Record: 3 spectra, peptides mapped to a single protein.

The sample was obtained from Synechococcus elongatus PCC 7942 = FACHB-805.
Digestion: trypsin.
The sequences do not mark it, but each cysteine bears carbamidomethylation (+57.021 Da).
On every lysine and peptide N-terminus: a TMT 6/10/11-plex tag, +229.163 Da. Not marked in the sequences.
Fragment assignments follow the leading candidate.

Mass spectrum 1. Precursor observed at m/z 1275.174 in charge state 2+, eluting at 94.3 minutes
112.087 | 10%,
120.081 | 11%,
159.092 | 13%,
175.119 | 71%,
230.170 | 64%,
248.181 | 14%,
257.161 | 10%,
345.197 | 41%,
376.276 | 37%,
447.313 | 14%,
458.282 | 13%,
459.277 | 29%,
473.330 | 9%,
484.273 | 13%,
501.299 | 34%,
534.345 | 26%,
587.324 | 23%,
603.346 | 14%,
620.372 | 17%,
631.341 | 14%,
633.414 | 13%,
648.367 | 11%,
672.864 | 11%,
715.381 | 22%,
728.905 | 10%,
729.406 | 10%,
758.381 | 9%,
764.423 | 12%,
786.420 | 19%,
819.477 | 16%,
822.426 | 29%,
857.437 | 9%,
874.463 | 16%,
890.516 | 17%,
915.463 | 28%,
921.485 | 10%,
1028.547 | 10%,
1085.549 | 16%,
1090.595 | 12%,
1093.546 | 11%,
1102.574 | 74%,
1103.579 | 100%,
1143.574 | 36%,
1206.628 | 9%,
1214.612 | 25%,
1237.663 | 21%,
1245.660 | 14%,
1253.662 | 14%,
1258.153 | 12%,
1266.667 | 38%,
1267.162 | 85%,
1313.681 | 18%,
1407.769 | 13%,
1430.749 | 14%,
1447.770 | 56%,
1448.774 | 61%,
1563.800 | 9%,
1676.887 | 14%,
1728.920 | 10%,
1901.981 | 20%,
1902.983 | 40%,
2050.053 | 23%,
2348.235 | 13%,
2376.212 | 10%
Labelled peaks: {"112.087": "imm(R-NH3)", "120.081": "imm(F)", "159.092": "imm(W)", "175.119": "y1", "230.170": "tag ion", "257.161": "y2-NH3", "345.197": "b1", "484.273": "b2-NH3", "501.299": "b2", "620.372": "a3", "631.341": "b3-NH3", "648.367": "b3", "715.381": "y12-H2O++", "728.905": "b10++", "729.406": "b10++ isotope", "764.423": "b11++", "822.426": "y6", "857.437": "b5-NH3", "874.463": "b5", "921.485": "b14++", "1085.549": "b7-NH3", "1093.546": "y9", "1102.574": "b7", "1103.579": "b7 isotope", "1206.628": "y10", "1266.667": "parent-NH3++", "1267.162": "parent-NH3++ isotope", "1430.749": "y12-NH3", "1447.770": "y12", "1448.774": "y12 isotope", "1901.981": "y16", "1902.983": "y16 isotope"}
Candidates: {"DRFPELDQLIAAENWTFVR": 0.99}

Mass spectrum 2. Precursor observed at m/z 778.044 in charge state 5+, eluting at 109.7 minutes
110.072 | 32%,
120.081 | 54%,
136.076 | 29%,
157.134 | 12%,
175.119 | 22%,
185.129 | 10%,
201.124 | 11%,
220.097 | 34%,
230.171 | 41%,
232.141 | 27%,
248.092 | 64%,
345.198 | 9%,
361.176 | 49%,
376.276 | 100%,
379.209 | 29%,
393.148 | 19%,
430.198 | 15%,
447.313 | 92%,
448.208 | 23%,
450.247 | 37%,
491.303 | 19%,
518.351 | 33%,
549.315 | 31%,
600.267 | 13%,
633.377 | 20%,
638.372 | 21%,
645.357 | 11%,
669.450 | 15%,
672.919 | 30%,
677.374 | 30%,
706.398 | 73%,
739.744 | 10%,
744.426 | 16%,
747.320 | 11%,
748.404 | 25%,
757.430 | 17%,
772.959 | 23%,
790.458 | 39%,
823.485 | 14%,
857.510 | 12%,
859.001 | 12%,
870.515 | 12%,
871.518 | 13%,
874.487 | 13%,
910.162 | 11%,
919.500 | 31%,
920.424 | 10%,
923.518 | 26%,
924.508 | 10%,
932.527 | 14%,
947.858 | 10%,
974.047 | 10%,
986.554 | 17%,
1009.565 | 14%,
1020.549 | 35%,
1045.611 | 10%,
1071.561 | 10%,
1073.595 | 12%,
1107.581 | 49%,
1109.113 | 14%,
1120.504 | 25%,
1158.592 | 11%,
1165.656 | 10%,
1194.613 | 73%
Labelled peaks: {"110.072": "imm(H)", "120.081": "imm(F)", "157.134": "int AL-CO", "185.129": "int AL", "230.171": "tag ion", "376.276": "y1", "447.313": "y2", "518.351": "y3", "633.377": "y4", "672.919": "b8++", "706.398": "b4", "748.404": "y5", "772.959": "b10++", "823.485": "b11++", "859.001": "b12++", "874.487": "b6", "910.162": "b21+++", "923.518": "b13++", "932.527": "y7", "947.858": "b22+++", "974.047": "b14++", "1009.565": "b15++", "1045.611": "y8", "1073.595": "b16++", "1109.113": "b17++", "1165.656": "b18++"}
Candidates: {"TFLDPALKAETAETAQALFNHLIALDDAAK": 0.90}

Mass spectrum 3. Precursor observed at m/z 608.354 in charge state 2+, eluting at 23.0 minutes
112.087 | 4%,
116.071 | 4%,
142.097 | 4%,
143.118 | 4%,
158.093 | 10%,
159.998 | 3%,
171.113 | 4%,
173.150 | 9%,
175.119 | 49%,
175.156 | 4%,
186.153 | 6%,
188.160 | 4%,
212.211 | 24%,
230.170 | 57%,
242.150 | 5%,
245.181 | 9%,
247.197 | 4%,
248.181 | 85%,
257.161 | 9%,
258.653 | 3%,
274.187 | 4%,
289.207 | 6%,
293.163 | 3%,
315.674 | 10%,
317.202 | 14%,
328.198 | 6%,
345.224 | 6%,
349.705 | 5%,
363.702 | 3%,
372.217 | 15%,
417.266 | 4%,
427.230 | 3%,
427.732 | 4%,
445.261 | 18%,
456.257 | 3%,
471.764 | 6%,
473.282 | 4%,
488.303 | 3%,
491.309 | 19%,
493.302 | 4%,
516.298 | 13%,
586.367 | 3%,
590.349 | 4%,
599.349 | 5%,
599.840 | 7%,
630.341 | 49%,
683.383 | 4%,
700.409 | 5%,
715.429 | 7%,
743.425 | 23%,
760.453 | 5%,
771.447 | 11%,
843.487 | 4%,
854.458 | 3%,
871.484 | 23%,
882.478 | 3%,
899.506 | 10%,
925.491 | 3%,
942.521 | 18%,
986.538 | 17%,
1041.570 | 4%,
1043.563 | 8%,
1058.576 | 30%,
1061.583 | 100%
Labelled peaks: {"112.087": "imm(R-NH3)", "143.118": "int AV-CO", "158.093": "y1-NH3", "171.113": "int AV", "175.119": "y1", "230.170": "tag ion", "242.150": "int LQ", "257.161": "y2-NH3", "274.187": "y2", "289.207": "a1", "317.202": "b1", "328.198": "y3-NH3", "345.224": "y3", "417.266": "a2", "427.230": "int QANL", "445.261": "b2", "456.257": "y4-NH3", "473.282": "y4", "488.303": "a3", "516.298": "b3", "586.367": "y5", "599.349": "parent-H2O++", "599.840": "parent-NH3++", "630.341": "b4", "683.383": "y6-NH3", "700.409": "y6", "715.429": "a5", "743.425": "b5", "771.447": "y7", "843.487": "a6", "854.458": "b6-NH3", "871.484": "b6", "882.478": "y8-NH3", "899.506": "y8", "925.491": "b7-NH3", "942.521": "b7"}
Candidates: {"SQANLQAVR": 0.99}

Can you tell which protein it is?
Photosystem II protein PsbQ (Synpcc7942_1678, Q31ML1).

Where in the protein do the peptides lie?
SQANLQAVR (76-84), DRFPELDQLIAAENWTFVR (85-103), TFLDPALKAETAETAQALFNHLIALDDAAK (123-152).

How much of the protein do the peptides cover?
They cover 58 of 180 residues (32%).